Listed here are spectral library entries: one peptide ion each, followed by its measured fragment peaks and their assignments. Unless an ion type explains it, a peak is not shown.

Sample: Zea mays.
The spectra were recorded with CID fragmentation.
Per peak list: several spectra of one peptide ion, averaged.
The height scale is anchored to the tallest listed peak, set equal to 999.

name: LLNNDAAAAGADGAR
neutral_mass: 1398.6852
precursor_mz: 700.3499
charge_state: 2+
peak_list:
  227.177: 130  # b2
  341.216: 156  # b3
  529.231: 107  # y6-17
  546.259: 545  # y6
  570.282: 157  # b5
  587.255: 167  # y13^2
  617.289: 476  # y7
  623.300: 148  # b6-18
  624.291: 121  # b6-17
  688.324: 999  # y8
  691.821: 497  # precursor-17^2
  692.334: 214  # precursor-17^2 isotope
  695.319: 157  # b7-17
  741.347: 287  # y9-18
  759.360: 683  # y9
  760.372: 240  # y9 isotope
  766.357: 159  # b8-17
  830.397: 554  # y10
  945.425: 197  # y11
  1059.503: 156  # y12
  1156.469: 239  # y13-17
  1173.516: 187  # y13
Confidence: 0.99

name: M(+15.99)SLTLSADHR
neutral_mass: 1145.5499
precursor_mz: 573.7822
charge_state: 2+
peak_list:
  431.185: 152  # b4-18
  449.193: 78  # b4
  491.252: 144  # y9-18^2
  498.229: 126  # y4
  541.771: 155  # precursor-64^2
  544.275: 93  # b5-18
  562.276: 118  # b5
  564.766: 338  # precursor-18^2
  585.266: 719  # y5
  585.316: 96  # b6-64
  698.344: 275  # y6
  699.356: 170  # y6 isotope
  702.330: 103  # b7-18
  799.394: 999  # y7
  912.476: 422  # y8
  913.467: 64  # y8 isotope
  982.485: 107  # y9-17
  999.518: 78  # y9
Confidence: 0.99

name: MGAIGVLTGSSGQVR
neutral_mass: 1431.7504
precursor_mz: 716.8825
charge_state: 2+
peak_list:
  260.102: 199  # b3
  345.188: 148  # a4
  373.184: 82  # b4
  402.207: 71  # a5
  430.203: 145  # b5
  459.260: 50  # y4
  501.276: 169  # a6
  529.271: 279  # b6
  546.292: 101  # y5
  587.324: 90  # y12^2
  614.357: 95  # a7
  624.344: 41  # b7-18
  633.321: 153  # y6
  642.353: 169  # b7
  690.342: 651  # y7
  707.865: 96  # precursor-18^2
  725.391: 51  # b8-18
  743.402: 83  # b8
  791.387: 893  # y8
  800.422: 26  # b9
  886.454: 43  # y9-18
  887.446: 38  # b10
  904.470: 999  # y9
  1003.539: 235  # y10
  1060.559: 681  # y11
  1173.646: 65  # y12
Confidence: 0.99

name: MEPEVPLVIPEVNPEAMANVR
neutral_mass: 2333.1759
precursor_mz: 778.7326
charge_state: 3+
peak_list:
  444.216: 296  # y8^2
  459.259: 101  # y4
  487.178: 135  # b4
  501.238: 108  # y9^2
  536.299: 130  # internal PEVPL
  558.250: 109  # a5
  586.245: 484  # b5
  590.300: 175  # y5
  635.366: 318  # internal PEVPLV
  649.382: 98  # internal PLVIPE
  655.305: 136  # y12-17^2
  661.335: 309  # y6
  663.817: 981  # y12^2
  683.297: 85  # b6
  720.358: 355  # y13^2
  790.377: 189  # y7
  796.379: 262  # b7
  866.449: 87  # y16-17^2
  874.961: 173  # y16^2
  887.428: 999  # y8
  895.446: 553  # b8
  1001.471: 362  # y9
  1008.530: 453  # b9
  1100.538: 101  # y10
  1326.632: 294  # y12
Confidence: 0.99

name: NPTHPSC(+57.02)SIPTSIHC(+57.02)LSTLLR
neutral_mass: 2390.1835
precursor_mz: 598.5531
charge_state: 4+
peak_list:
  450.202: 99  # b4
  466.582: 91  # y12^3
  500.265: 174  # y8^2
  502.326: 74  # y4
  536.276: 98  # internal PTSIH
  589.357: 231  # y5
  600.322: 144  # y10^2
  641.840: 55  # y11-18^2
  650.845: 240  # y11^2
  690.367: 80  # y12-18^2
  690.869: 93  # y12-17^2
  696.301: 71  # internal PTSIHC(+57.02)
  699.372: 999  # y12^2
  702.441: 243  # y6
  777.288: 71  # b7-17
  794.315: 60  # b7
  853.352: 47  # a8
  862.470: 481  # y7
  863.334: 161  # b8-18
  864.325: 190  # b8-17
  881.347: 215  # b8
  971.490: 58  # y17^2
  994.429: 58  # b9
  999.527: 340  # y8
  1112.610: 56  # y9
  1199.640: 63  # y10
Confidence: 0.99